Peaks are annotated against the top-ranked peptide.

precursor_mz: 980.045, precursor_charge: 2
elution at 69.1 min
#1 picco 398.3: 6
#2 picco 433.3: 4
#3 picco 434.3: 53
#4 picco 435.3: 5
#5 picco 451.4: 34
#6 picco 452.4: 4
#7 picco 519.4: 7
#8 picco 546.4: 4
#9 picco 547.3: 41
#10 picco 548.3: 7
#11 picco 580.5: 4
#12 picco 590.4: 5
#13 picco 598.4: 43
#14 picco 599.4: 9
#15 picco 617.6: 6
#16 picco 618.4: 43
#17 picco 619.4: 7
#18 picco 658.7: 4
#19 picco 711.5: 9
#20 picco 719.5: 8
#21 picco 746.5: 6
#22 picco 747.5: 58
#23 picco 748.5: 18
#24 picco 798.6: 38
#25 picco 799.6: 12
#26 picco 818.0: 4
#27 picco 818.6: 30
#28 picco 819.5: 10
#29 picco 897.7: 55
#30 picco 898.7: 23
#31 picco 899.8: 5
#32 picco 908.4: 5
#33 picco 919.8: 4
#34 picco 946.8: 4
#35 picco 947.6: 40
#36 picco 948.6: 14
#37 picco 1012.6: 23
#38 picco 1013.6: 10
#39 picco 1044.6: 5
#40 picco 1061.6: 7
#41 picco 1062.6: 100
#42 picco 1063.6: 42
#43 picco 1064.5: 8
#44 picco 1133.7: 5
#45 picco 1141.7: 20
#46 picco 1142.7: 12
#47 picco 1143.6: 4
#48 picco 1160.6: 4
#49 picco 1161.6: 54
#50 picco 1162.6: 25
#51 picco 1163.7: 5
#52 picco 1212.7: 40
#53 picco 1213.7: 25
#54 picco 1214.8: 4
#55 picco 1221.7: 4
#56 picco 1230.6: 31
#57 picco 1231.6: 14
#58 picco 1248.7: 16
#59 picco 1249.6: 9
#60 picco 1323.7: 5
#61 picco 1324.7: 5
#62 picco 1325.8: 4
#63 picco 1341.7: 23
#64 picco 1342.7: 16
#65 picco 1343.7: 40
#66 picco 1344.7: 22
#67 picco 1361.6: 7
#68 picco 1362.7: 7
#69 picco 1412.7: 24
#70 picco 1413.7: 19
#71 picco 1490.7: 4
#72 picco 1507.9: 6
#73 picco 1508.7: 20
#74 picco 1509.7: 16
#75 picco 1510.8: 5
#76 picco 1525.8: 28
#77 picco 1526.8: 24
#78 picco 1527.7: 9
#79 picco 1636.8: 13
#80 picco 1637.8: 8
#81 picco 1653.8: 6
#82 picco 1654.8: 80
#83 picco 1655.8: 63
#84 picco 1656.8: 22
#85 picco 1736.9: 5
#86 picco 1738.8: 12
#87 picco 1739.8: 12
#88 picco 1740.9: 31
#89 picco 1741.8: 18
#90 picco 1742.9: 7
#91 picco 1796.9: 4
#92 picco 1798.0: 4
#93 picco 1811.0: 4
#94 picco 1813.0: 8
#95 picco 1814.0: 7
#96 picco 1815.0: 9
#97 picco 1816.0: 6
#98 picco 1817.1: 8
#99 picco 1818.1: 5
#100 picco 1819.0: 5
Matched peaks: 433.3 is y1-H2O, 434.3 is b1, 435.3 is b1 iso1, 451.4 is y1, 452.4 is y1 iso1, 519.4 is a2, 547.3 is b2, 548.3 is b2 iso1, 580.5 is y2-H2O, 590.4 is a3, 598.4 is y2, 599.4 is y2 iso1, 618.4 is b3, 619.4 is b3 iso1, 711.5 is y3, 719.5 is a4, 747.5 is b4, 748.5 is b4 iso1, 798.6 is y4, 799.6 is y4 iso1, 818.6 is b5, 819.5 is b5 iso1, 897.7 is y5, 898.7 is y5 iso1, 947.6 is b6, 948.6 is b6 iso1, 1012.6 is y6, 1013.6 is y6 iso1, 1044.6 is b7-H2O, 1062.6 is b7, 1063.6 is b7 iso1, 1133.7 is a8, 1141.7 is y7, 1142.7 is y7 iso1, 1161.6 is b8, 1162.6 is b8 iso1, 1212.7 is y8, 1213.7 is y8 iso1, 1230.6 is b9-H2O, 1231.6 is b9-H2O iso1, 1248.7 is b9, 1249.6 is b9 iso1, 1323.7 is y9-H2O, 1324.7 is y9-NH3, 1325.8 is y9-NH3 iso1, 1341.7 is y9, 1342.7 is y9 iso1, 1343.7 is b10-H2O, 1344.7 is b10-H2O iso1, 1361.6 is b10, 1362.7 is b10 iso1, 1412.7 is y10, 1413.7 is y10 iso1, 1507.9 is y11-H2O, 1508.7 is b11, 1509.7 is b11 iso1, 1525.8 is y11, 1526.8 is y11 iso1
Match: (+304.21)-ELAEAEDVSIFK(+304.21), very strong, 99%
Mods: an iTRAQ 8-plex tag on the N-terminus and an iTRAQ 8-plex tag on K12; Chemical formula: C74[13C]14H143N19[15N]2O28; Calculated mass: 1958.0822 Da; Matched intensity: 75%; Backbone bonds with an ion: 11 of 11; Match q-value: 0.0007

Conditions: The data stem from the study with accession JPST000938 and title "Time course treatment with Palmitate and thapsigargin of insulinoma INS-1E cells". The sample analysed here came from Rattus rattus. Recorded for this sample: material: INS-1E insulinoma cells; strain: INS-1E. Peptides were generated by digestion with trypsin. Fragmentation: CID; instrument: LTQ Orbitrap Velos. Fragments were measured at unit resolution, so match them within 0.5 m/z.